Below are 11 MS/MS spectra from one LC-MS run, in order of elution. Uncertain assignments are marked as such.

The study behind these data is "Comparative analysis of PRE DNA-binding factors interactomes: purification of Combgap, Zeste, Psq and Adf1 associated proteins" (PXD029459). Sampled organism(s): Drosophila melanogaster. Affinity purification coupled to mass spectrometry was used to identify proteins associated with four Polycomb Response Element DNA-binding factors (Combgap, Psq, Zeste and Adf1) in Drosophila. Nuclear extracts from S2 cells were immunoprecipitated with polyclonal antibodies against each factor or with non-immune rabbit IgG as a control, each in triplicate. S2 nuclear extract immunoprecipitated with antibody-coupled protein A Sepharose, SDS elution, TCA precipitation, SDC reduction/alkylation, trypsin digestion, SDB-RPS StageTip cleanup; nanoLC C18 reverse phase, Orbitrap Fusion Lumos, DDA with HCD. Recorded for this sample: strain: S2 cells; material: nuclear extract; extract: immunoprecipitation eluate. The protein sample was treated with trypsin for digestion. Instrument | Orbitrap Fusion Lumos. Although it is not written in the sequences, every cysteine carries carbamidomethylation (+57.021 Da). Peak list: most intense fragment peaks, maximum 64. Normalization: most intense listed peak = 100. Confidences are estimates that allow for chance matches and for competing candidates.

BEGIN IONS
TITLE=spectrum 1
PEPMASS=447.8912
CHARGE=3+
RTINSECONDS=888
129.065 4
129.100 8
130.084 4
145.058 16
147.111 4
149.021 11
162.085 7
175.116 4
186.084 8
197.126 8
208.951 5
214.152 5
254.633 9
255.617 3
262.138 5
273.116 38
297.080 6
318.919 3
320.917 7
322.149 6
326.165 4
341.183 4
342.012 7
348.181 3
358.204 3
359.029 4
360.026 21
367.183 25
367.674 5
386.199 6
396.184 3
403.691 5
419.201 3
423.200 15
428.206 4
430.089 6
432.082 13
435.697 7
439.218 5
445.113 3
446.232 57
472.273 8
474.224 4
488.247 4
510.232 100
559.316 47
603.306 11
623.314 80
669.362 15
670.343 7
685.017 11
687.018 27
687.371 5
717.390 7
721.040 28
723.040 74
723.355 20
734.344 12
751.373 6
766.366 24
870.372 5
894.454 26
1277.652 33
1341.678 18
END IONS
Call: HRVDSQM[+15.9949]PLDK (55%)
Fragment matches: y(1) at 147.11 | y(2) at 262.14 | y(4) at 472.27 | b(4)^2 at 254.63 | b(6) at 723.36 | b(7) at 870.37 | b(7)^2 at 435.70 | y(1)-18 at 129.10 | y(1)-17 at 130.08 | y(3)-17 at 358.20

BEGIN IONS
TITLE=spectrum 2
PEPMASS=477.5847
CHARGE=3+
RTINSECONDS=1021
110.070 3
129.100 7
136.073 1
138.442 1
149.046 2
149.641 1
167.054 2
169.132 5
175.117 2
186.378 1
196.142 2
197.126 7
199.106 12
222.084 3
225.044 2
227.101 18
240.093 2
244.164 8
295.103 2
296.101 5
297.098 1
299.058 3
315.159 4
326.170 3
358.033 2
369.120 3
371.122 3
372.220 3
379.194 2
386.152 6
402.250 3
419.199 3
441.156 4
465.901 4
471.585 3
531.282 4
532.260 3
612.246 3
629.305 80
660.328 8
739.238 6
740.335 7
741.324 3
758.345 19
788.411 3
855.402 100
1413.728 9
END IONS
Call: QLHTYKEENIR (80%)
Fragment matches: y(1) at 175.12 | y(3) at 402.25 | y(4) at 531.28 | y(5) at 660.33 | y(6) at 788.41 | precursor-18^3 at 471.59 | immonium H at 110.07 | immonium Y at 136.07

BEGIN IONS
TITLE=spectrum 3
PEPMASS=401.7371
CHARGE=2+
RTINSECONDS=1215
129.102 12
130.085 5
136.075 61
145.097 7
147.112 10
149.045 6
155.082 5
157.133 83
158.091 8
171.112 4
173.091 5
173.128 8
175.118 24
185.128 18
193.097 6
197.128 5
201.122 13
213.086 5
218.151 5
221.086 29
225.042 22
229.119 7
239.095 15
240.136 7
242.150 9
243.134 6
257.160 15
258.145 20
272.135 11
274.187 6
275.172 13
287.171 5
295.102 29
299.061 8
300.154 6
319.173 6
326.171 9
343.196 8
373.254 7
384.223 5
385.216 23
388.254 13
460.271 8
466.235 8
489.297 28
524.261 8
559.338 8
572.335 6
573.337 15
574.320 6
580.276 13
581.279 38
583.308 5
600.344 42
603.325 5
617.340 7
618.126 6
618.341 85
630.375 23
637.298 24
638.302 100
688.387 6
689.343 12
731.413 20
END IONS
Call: ATAVELAK (75%)
Fragment matches: y(1) at 147.11 | y(2) at 218.15 | y(4) at 460.27 | y(5) at 559.34 | y(6) at 630.38 | b(2) at 173.09 | b(4) at 343.20 | y(1)-18 at 129.10 | y(1)-17 at 130.09 | y(2)-17 at 201.12 | b(2)-18 at 155.08 | a(2) at 145.10

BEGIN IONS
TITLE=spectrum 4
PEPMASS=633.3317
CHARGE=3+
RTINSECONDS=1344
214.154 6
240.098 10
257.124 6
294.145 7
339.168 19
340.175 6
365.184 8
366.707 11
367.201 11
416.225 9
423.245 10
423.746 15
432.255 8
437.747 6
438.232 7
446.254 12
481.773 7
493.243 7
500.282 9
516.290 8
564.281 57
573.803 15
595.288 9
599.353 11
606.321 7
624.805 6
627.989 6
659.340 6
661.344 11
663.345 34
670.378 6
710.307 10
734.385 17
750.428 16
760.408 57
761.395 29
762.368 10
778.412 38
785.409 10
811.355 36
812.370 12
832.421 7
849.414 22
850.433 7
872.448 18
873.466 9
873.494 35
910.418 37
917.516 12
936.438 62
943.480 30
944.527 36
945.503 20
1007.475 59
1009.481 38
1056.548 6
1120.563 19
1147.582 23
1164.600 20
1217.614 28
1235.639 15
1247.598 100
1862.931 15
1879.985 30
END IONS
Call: QLKDHGVIASDAVAQAM[+15.9949]K (99%)
Modified residues: oxidation on M17
Bond coverage: 11 of 17
Organism: Drosophila melanogaster
Fragment matches: y(2) at 294.15 | y(3) at 365.18 | y(4) at 493.24 | y(5) at 564.28 | y(6) at 663.35 | y(7) at 734.39 | y(8) at 849.41 | y(9) at 936.44 | y(10) at 1007.48 | y(11) at 1120.56 | b(6)^2 at 340.18 | b(7) at 778.41 | b(8)^2 at 446.25 | b(9)^2 at 481.77 | b(11) at 1164.60 | b(12) at 1235.64 | y(5)-64 at 500.28 | y(6)-64 at 599.35 | y(8)-64 at 785.41 | y(9)-64 at 872.45 | y(10)-64 at 943.48 | b(6)-18 at 661.34 | b(7)-18 at 760.41 | b(7)-17 at 761.40 | b(8)-18 at 873.49 | b(8)-17^2 at 437.75 | b(9)-18 at 944.53 | b(9)-17 at 945.50 | b(10)-18^2 at 516.29 | b(11)-17 at 1147.58 | b(11)-18^2 at 573.80 | b(12)-18 at 1217.61 | b(13)-17^2 at 659.34 | a(2) at 214.15 | a(7) at 750.43

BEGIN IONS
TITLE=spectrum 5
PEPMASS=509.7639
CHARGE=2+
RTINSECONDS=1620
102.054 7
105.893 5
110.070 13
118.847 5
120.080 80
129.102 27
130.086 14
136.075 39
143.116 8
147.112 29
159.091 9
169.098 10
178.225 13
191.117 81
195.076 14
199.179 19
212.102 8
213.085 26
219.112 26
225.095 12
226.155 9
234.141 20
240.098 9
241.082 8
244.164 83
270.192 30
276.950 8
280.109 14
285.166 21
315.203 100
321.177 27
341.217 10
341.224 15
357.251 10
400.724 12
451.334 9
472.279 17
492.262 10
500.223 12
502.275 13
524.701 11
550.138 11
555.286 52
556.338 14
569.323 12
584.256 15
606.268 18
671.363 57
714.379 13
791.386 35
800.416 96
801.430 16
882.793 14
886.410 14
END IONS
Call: AFEDAGIPAK (85%)
Modified residues: none
Bond coverage: 5 of 9
Fragment matches: y(1) at 147.11 | y(3) at 315.20 | y(6) at 556.34 | y(7) at 671.36 | y(8) at 800.42 | b(2) at 219.11 | y(1)-18 at 129.10 | y(1)-17 at 130.09 | a(2) at 191.12 | immonium E at 102.05 | immonium F at 120.08

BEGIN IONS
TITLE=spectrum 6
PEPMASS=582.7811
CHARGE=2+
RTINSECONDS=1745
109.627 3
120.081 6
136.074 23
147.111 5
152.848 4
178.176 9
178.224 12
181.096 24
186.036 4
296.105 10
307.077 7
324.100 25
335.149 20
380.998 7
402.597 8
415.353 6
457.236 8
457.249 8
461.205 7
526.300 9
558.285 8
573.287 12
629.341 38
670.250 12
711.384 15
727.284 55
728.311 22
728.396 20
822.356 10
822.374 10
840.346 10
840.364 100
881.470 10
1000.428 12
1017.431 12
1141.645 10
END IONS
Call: unassigned

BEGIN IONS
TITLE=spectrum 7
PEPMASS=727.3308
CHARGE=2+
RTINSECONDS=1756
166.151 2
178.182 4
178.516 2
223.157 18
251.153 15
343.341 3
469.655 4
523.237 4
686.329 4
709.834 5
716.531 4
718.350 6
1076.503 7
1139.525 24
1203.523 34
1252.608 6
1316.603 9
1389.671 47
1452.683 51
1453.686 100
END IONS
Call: HIDTGMYLGM[+15.9949]SGR (75%); else HIDTGM[+15.9949]YLGMSGR (15%)
The fragments leave the site open.
Organism: Drosophila melanogaster
Fragment matches, assuming the first: y(5) at 523.24 | y(11) at 1203.52 | y(12) at 1316.60 | b(2) at 251.15 | a(2) at 223.16

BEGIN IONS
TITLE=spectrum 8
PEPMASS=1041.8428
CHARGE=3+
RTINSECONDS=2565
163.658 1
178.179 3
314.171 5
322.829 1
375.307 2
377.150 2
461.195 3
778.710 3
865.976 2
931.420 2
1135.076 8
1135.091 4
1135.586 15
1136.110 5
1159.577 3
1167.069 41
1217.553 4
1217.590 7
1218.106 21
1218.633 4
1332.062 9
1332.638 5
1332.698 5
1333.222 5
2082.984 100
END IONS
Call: unidentified

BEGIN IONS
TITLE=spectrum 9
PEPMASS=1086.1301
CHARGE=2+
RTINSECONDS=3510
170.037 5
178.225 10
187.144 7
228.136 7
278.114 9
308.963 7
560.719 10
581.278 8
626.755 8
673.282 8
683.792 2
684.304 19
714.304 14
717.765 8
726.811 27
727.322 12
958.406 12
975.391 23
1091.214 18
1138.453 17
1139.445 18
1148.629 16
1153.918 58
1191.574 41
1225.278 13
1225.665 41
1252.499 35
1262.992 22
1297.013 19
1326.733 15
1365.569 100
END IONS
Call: no confident match

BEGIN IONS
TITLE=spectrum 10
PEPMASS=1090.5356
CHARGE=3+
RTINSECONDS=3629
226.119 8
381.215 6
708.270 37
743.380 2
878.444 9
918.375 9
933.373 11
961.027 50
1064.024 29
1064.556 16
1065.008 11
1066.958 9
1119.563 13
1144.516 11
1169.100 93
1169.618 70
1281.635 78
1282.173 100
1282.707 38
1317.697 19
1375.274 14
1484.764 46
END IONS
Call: NPYM[+15.9949]DAPQPIGGGVTISAPHMHAFALEYLR (60%)
Fragment matches: y(9) at 1119.56 | y(12) at 1484.76 | y(15)^2 at 878.44 | y(20)^2 at 1064.02 | y(22)^2 at 1169.10 | y(24)^2 at 1281.64 | b(6) at 708.27 | b(8) at 933.37 | b(22)^2 at 1144.52

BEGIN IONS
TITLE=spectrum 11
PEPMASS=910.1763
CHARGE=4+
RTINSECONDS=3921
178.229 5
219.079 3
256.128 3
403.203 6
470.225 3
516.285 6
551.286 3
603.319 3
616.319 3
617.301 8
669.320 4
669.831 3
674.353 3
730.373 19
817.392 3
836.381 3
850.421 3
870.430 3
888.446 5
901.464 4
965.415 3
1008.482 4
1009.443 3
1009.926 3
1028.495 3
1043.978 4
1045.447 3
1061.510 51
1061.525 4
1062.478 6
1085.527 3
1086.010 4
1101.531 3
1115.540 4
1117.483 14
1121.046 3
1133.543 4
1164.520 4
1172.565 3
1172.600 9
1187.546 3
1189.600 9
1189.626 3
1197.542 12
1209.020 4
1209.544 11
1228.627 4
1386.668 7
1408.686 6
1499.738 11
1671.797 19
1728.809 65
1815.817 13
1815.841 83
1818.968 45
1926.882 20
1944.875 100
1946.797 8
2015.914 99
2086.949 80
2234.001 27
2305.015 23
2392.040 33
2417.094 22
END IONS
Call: VDPGTFLSASASLSAM[+15.9949]AAESGGDFYKPNSFNVGGGGR (99%)
Modified residues: oxidation on M16
Bond coverage: 20 of 36
Fragment matches: y(5) at 403.20 | y(7) at 616.32 | y(9) at 850.42 | y(11) at 1061.51 | y(12) at 1189.60 | y(14) at 1499.74 | y(16) at 1671.80 | y(16)^2 at 836.38 | y(17) at 1728.81 | y(18) at 1815.84 | y(19) at 1944.88 | y(20) at 2015.91 | y(21) at 2086.95 | y(21)^2 at 1043.98 | y(22) at 2234.00 | y(22)^2 at 1117.48 | y(23) at 2305.02 | y(24) at 2392.04 | b(5) at 470.23 | b(6) at 617.30 | b(7) at 730.37 | b(9) at 888.45 | b(12) at 1133.54 | y(12)-17 at 1172.57 | y(19)-18 at 1926.88 | y(24)-18^2 at 1187.55 | b(9)-18 at 870.43 | b(11)-18 at 1028.50 | b(12)-18 at 1115.54 | b(13)-18 at 1228.63 | b(15)-18 at 1386.67 | AM[+15.9949] internal at 219.08 | PGT internal at 256.13